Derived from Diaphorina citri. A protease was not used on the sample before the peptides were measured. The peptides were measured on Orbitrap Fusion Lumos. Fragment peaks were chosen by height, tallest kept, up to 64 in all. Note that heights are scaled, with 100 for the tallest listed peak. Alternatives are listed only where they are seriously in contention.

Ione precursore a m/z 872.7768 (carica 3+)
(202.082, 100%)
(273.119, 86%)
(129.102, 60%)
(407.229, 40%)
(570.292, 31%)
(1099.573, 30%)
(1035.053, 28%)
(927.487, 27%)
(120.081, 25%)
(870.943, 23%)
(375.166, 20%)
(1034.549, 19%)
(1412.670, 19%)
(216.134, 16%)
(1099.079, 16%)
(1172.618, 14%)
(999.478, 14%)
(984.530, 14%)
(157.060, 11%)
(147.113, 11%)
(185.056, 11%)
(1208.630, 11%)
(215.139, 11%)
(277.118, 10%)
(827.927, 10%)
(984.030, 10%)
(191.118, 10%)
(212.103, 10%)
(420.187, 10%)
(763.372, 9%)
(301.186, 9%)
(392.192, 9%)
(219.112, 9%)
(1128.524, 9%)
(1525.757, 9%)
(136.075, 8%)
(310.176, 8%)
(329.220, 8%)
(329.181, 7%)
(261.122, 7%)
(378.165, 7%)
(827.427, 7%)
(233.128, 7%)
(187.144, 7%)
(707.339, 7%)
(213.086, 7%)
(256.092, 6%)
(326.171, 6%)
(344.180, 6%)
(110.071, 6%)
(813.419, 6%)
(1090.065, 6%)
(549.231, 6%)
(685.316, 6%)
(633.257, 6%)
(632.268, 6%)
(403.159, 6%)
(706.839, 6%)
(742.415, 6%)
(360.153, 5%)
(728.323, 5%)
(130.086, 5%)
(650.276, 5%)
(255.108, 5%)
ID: SNAFETIISKLGGGLEGEKDYPYK (0.99)
Modifications: none
Monoisotopic mass: 2615.3119 Da
Error: -1.3 ppm
Explained intensity: 90%
Backbone bonds with an ion: 18 of 23
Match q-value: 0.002
Organism: Diaphorina citri
Neutral mass: 2615.309 Da
Residues the ladder does not order: S1-N2, G12-L15, G17-E18
Fragment assignments: 120.081 imm(F) | 129.102 y1-18 | 130.086 y1-17 | 136.075 imm(Y) | 147.113 y1 | 185.056 b2-17 | 187.144 int TI-28 | 191.118 int AF-28 | 202.082 b2 | 215.139 int TI | 216.134 int SK | 219.112 int AF | 233.128 int YP-28 | 255.108 b3-18 | 256.092 b3-17 | 261.122 int YP | 273.119 b3 | 277.118 int FE | 310.176 y2 | 326.171 int ETI-18 | 329.220 int ISK | 344.180 int ETI | 360.153 int FET-18 | 378.165 int FET | 392.192 a4 | 403.159 b4-17 | 407.229 y3 | 420.187 b4 | 549.231 b5 | 570.292 y4 | 632.268 b6-18 | 633.257 b6-17 | 650.276 b6 | 685.316 y5 | 706.839 y13^2 | 707.339 y13^2 13C | 763.372 b7 | 813.419 y6 | 827.427 y15^2 | 827.927 y15^2 13C | 870.943 y16^2 | 927.487 y17^2 | 984.030 y18^2 | 984.530 y18^2 13C | 999.478 y8 | 1034.549 y19^2 | 1035.053 y19^2 13C | 1090.065 y20-18^2 | 1099.079 y20^2 | 1099.573 y20^2 13C | 1128.524 y9 | 1172.618 y21^2 | 1412.670 y13 | 1525.757 y14